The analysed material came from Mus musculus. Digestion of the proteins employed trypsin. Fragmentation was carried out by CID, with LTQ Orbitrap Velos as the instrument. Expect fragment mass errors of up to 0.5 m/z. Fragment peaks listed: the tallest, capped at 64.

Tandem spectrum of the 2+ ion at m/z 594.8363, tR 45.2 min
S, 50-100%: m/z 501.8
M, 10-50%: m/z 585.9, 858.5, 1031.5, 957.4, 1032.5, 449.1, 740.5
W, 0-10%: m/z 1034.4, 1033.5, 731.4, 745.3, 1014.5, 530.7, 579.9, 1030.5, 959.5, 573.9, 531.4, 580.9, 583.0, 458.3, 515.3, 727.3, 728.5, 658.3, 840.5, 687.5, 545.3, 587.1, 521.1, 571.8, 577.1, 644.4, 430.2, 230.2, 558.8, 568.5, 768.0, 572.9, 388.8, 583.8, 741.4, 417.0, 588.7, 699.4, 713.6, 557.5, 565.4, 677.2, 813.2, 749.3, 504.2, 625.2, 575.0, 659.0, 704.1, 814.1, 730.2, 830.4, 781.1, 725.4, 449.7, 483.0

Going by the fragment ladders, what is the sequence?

The neutral mass calculated from the precursor m/z 594.8363 and charge 2+ is 1187.658 Da.

The y ions, taken from the C-terminus, build up from water plus a proton (19.018):
y? 531.4: +512.4 = a stretch that the mass alone does not identify
y? 644.4: +113.0 = L/I
y? 731.4: +87.0 = S
Gap from the last y ion to MH+: 457.3 = C(+125.05) with the terminal +229.16

Starting from a proton (1.007), the b series reads from the N-terminus:
b2 545.3: +544.3 = tentatively C(+125.05) + S, or E + W, after taking off the terminal +229.16, order unknown
b3 658.3: +113.0 = L/I
b4 745.3: +87.0 = S
b5 858.5: +113.2 = L/I
b6 957.4: +98.9 = V
b7 1014.5: +57.1 = G
Beyond the last b ion, up to the whole peptide (MH+, less water): 156.2 = R

Peptide matched to the spectrum: (tmt)-C(nem)SLSLVGR, computed mass 1187.654 Da. The mass differences alone cannot distinguish L from I.

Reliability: 0.99
Fragment ions:
430.2: a1
531.4: y5
545.3: b2
585.9: precursor-H2O++
644.4: y6
658.3: b3
727.3: b4-H2O
731.4: y7
745.3: b4
858.5: b5
957.4: b6
1014.5: b7